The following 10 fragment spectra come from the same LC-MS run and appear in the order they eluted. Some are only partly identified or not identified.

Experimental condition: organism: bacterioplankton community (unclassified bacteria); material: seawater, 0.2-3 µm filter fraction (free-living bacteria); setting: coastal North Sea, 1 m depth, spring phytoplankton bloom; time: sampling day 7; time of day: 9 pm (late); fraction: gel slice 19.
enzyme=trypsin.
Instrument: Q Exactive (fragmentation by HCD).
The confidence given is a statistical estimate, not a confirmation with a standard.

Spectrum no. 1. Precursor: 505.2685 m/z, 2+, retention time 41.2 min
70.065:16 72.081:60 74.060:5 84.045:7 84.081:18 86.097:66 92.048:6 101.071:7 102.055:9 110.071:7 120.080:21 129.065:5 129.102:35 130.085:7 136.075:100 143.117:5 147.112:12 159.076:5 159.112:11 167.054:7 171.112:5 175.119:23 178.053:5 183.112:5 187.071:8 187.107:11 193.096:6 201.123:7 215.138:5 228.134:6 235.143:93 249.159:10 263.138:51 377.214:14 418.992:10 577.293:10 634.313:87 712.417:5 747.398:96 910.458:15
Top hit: VYLGAETTR
How sure: highly likely
Fragment ions: immonium V 72.081, immonium T 74.060, immonium E-18 84.045, immonium L/I 86.097, int. GA-28 101.071, immonium E 102.055, int. GA 129.065, immonium Y 136.075, int. LG-28 143.117, int. LG 171.112, y1 175.119, a2 235.143, b2 263.138, y3 377.214, y5 577.293, y6 634.313, y7 747.398, y8 910.458

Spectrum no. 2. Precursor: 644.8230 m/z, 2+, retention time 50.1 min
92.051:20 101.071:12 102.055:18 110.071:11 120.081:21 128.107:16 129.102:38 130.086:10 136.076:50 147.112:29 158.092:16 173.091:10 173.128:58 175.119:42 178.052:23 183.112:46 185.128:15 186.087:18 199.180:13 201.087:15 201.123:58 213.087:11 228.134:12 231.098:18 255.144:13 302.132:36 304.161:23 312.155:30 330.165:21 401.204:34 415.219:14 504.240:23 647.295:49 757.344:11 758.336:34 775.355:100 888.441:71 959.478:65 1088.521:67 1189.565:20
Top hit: VTEAIQE[+14.0157]AEER
How sure: highly likely
Fragment ions: immonium Q 101.071, immonium E 102.055, y1-17 158.092, int. EA-28 173.091, a2 173.128, y1 175.119, b2-18 183.112, int. AI 185.128, int. EA 201.087, b2 201.123, int. TE-18 213.087, int. TE 231.098, int. TEA 302.132, y2 304.161, b3-18 312.155, b3 330.165, b4 401.204, int. TEAI 415.219, y4 504.240, y5 647.295, y6-18 757.344, y6-17 758.336, y6 775.355, y7 888.441, y8 959.478, y9 1088.521, y10 1189.565

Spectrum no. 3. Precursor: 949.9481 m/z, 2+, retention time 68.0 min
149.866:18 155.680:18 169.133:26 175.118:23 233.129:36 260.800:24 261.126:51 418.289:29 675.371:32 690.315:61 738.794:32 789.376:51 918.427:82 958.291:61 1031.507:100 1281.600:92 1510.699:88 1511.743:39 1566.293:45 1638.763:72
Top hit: unknown

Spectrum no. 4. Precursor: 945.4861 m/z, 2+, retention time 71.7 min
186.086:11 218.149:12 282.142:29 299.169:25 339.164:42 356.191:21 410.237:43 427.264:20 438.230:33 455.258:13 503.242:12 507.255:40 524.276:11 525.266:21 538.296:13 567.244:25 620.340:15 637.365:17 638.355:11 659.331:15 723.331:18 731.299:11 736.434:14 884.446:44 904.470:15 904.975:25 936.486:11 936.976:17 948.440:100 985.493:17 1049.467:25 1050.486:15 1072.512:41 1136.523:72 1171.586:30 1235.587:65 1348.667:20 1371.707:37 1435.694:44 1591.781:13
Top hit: QGLGVSIVSTPKGVM[+15.9949]SDQA
How sure: highly likely
Fragment ions: b2 186.086, b3-17 282.142, b3 299.169, b4-17 339.164, b4 356.191, a5 427.264, b5-17 438.230, b5 455.258, b6-18 524.276, b6-17 525.266, b7-18 637.365, b8-18 736.434, y9-64 884.446, precursor-17^2 936.976, y9 948.440, y10-64 985.493, y11 1136.523, y12-64 1171.586, y12 1235.587, y13 1348.667, y14-64 1371.707, y14 1435.694, y16 1591.781

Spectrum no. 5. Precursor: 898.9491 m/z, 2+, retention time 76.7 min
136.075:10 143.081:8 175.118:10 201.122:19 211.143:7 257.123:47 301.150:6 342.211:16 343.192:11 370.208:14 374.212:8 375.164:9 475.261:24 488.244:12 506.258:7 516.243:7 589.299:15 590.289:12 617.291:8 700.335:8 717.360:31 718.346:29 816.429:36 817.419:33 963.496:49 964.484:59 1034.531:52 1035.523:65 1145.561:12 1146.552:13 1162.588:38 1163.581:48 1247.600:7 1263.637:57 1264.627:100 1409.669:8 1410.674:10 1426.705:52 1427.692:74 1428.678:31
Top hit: AANLYTQAFVQN[+0.9840]TQAR
How sure: about even
Other candidates: AANLYTQAFVQ[+0.9840]NTQAR [less likely]; AANLYTQ[+0.9840]AFVQNTQAR [less likely]
Fragment ions for the leading candidate: immonium Y 136.075, b2 143.081, y1 175.118, b3 257.123, int. TQA 301.150, a4 342.211, b4 370.208, y3 374.212, y4 475.261, int. LYTQ 506.258, b5-17 516.243, y5 590.289, b6-17 617.291, y6-18 700.335, y6 718.346, y7 817.419, y8 964.484, y9 1035.523, y10-18 1145.561, y10-17 1146.552, y10 1163.581, y11-17 1247.600, y11 1264.627, y12-18 1409.669, y12-17 1410.674, y12 1427.692

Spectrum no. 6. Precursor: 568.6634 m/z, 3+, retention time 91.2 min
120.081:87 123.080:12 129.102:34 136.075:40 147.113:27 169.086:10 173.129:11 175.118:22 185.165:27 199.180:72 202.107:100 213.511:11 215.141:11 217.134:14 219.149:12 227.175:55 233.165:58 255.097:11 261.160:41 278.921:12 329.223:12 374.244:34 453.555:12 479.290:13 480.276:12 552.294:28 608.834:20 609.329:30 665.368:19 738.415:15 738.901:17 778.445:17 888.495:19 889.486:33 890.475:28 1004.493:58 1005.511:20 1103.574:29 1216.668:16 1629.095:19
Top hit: ILFILVDSGVKQNEK as its M+1 isotope
How sure: almost certain
Fragment ions: immonium F 120.081, y1-18 129.102, y1 147.113, a2 199.180, b2 227.175, int. LF-28 233.165, int. LF 261.160, b3 374.244, y10^2 552.294, y11^2 608.834, y12^2 665.368, y13^2 738.901, y8 889.486, y9 1004.493, y10 1103.574, y11 1216.668

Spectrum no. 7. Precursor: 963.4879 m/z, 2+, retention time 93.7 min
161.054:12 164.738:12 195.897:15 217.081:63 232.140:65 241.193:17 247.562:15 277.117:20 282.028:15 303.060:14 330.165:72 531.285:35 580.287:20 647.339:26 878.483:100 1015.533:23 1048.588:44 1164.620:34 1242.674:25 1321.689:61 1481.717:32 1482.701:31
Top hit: SELLC[+57.0215]GTDGLPHLIADGR as its M+2 isotope
How sure: highly likely
Fragment ions: b2 217.081, y2 232.140, b3 330.165, y5 531.285, y8 878.483, y10 1048.588, y13 1321.689, y14 1481.717

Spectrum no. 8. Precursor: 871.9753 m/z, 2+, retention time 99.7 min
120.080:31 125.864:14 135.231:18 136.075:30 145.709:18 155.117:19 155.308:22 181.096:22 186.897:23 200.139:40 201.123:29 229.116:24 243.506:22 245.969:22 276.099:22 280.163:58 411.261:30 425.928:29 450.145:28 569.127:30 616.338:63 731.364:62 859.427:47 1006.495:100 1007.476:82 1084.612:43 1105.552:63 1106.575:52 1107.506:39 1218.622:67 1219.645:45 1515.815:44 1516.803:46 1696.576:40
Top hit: NIPTVLVFQN[+0.9840]GEVVGR
How sure: highly likely
Fragment ions: immonium F 120.080, a2 200.139, int. IPTV 411.261, y6 616.338, y7 731.364, y8 859.427, y9 1006.495, y10 1105.552, y14 1515.815

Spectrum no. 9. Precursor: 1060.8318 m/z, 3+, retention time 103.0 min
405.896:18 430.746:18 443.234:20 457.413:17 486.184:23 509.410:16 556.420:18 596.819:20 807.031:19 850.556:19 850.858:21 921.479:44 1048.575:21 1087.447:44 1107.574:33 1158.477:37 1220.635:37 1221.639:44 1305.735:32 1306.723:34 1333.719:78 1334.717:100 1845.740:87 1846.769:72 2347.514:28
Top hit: LRTSSTFQWLIPDSADTTATSTNC[+57.0215]AYDR as its M+2 isotope
How sure: about even
Fragment ions: int. PDSAD 486.184, b8 921.479, y9 1087.447, b9 1107.574, y10 1158.477, b10 1220.635, b10 13C 1221.639, b11 1333.719, b11 13C 1334.717, y17 1845.740

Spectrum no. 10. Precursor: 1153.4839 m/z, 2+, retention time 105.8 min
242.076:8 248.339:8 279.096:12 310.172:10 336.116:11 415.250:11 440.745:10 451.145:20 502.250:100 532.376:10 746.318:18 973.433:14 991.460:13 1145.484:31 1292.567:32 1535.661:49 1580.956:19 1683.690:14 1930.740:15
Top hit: YDGDYGVGWFGDNIEDPEEK as its M+1 isotope
How sure: highly likely
Fragment ions: b2 279.096, b3 336.116, b4 451.145, y4 502.250, y6 746.318, y10 1145.484, y11 1292.567, y13 1535.661